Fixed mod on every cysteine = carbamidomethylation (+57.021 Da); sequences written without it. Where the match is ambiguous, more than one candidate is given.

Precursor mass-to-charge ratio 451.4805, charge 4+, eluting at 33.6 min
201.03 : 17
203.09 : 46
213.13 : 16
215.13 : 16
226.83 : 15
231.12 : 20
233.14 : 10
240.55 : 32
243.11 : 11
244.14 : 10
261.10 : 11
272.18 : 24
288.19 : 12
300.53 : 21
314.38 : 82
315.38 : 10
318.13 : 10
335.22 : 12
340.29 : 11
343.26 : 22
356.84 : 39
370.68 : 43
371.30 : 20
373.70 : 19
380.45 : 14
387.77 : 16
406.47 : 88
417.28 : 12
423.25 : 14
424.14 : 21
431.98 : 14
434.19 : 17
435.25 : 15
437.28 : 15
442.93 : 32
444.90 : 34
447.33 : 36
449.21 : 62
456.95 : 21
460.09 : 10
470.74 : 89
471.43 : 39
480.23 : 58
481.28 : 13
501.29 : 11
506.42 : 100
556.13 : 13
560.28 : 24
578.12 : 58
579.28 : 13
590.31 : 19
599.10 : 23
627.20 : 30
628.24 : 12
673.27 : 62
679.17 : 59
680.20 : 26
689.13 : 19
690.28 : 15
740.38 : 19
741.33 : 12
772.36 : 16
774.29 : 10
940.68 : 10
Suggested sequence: RSVHFIAEALTENCR - 0.99
Theoretical neutral mass: 1801.8894 Da | Share of listed intensity explained: 50% | Backbone bonds with an ion: 11 of 14 | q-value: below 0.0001 | Species: Bacillus subtilis | Neutral mass: 1801.893 Da | Residues the ladder does not order: R1-V3, C14-R15
Fragment matches: 240.55 b4^2 | 314.38 b5^2 or b8^3 | 335.22 y2 | 340.29 y5^2 | 343.26 b3 | 370.68 b6^2 | 406.47 b7^2 | 449.21 y3 | 470.74 b8^2 | 480.23 b4 | 481.28 b4+i | 506.42 b9^2 | 578.12 y4 | 579.28 y4+i | 627.20 b5 | 628.24 b5+i | 679.17 y5 | 680.20 y5+i | 740.38 b6 | 741.33 b6+i | 774.29 y6-18

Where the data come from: Species: Bacillus subtilis subsp. subtilis NCIB 3610 = ATCC 6051 = DSM 10. The sample: strain: NCIB 3610; material: pellicle biofilm cells; time: 32 h. The sample was digested using trypsin. Dissociation method: HCD. The fragment scans are low resolution (about ±0.5 m/z).